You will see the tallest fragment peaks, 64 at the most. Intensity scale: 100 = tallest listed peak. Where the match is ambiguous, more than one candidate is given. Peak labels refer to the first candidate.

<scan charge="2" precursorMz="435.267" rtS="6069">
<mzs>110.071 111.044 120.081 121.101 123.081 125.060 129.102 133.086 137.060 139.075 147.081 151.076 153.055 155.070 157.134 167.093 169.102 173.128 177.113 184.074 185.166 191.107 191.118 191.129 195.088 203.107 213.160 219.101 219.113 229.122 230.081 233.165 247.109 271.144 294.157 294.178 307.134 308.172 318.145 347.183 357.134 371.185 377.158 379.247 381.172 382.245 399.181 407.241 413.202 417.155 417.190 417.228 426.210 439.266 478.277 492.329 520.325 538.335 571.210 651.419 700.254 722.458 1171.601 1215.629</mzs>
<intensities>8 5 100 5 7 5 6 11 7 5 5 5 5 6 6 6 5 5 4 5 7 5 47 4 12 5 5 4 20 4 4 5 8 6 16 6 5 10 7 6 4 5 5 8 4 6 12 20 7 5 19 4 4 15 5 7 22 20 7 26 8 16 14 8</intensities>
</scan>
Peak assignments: y3 = 382.245 | y4 = 439.266 | y5 = 538.335 | y6 = 651.419 | y7 = 722.458 | b2 = 219.113 | a2 = 191.118 | internal-VGH = 294.157 | internal-GHL = 308.172 | internal-LVGH = 407.241 | imm(H) = 110.071 | imm(F) = 120.081
Interpretation: FALVGHLL [very strong]
Molecular formula: C43H68N10O9
Calculated mass: 868.5171 Da
Explained intensity: 47%
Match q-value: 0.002
Source protein: Neurofibromin (NF1, P21359)
Position in protein: 2388-2395
Neutral mass: 868.519 Da
Residues whose order the peaks leave open: H6-L8

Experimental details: This sample is of Homo sapiens origin. Sample conditions: material: primary tumor tissue (colon); clinical group: colorectal adenocarcinoma; extract: HLA class I peptides (W6/32 immunoprecipitation). Digestion enzyme: none used. Recorded on Orbitrap Ascend.